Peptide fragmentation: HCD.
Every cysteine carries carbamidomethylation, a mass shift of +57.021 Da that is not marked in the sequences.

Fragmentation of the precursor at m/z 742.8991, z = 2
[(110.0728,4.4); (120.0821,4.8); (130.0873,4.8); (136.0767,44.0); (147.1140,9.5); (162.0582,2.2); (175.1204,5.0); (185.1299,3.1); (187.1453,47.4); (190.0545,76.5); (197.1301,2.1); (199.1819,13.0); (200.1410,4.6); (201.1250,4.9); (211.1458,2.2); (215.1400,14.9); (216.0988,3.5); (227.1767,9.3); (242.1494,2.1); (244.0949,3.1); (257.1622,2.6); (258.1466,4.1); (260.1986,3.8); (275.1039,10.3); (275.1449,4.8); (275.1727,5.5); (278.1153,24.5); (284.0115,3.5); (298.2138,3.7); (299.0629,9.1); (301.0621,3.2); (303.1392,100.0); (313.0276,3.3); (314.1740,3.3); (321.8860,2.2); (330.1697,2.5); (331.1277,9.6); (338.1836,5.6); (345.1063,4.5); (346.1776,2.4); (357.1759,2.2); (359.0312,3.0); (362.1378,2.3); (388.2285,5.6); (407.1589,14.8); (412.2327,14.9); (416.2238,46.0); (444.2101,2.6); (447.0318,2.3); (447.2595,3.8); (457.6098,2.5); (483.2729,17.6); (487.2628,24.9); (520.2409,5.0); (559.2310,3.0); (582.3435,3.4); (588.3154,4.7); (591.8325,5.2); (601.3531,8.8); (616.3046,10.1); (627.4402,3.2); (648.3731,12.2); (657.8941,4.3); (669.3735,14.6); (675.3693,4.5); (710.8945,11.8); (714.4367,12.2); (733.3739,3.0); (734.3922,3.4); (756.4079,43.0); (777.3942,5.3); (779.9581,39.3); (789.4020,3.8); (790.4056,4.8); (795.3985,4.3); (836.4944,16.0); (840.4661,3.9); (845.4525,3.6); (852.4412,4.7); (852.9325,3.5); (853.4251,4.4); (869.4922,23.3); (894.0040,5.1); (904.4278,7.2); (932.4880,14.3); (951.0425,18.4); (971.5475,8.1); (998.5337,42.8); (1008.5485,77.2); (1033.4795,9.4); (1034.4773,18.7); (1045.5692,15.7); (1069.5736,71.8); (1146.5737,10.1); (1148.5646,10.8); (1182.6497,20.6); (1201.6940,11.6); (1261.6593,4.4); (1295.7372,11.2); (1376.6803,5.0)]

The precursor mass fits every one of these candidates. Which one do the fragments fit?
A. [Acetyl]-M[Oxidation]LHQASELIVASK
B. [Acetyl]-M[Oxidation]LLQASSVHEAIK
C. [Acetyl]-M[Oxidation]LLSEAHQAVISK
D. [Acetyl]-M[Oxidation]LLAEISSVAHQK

[Acetyl]-M[Oxidation]LLAEISSVAHQK, option D.

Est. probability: 0.99
Peak labels:
b2: 303.1392
b1: 190.0545
y10: 1069.5736
b3: 416.2238
y7: 756.4079
y9: 998.5337
b4: 487.2628
y8: 869.4922
y11: 1182.6497
y4: 483.2729
y3: 412.2327
y6: 669.3735
LL-CO internal: 199.1819
y12++: 648.3731
precursor-CH4SO++: 710.8945
y12: 1295.7372
b5: 616.3046
y1: 147.1140
LL internal: 227.1767
a3: 388.2285
y2: 275.1727
y11++: 591.8325
IS internal: 201.1250
a2: 275.1449
y1-NH3: 130.0873
immonium H: 110.0728
y2-NH3: 258.1466
LLA internal: 298.2138
y5: 582.3435
precursor-NH3++: 734.3922
LAE internal: 314.1740
LA internal: 185.1299
y2-H2O: 257.1622
EIS internal: 330.1697
a1: 162.0582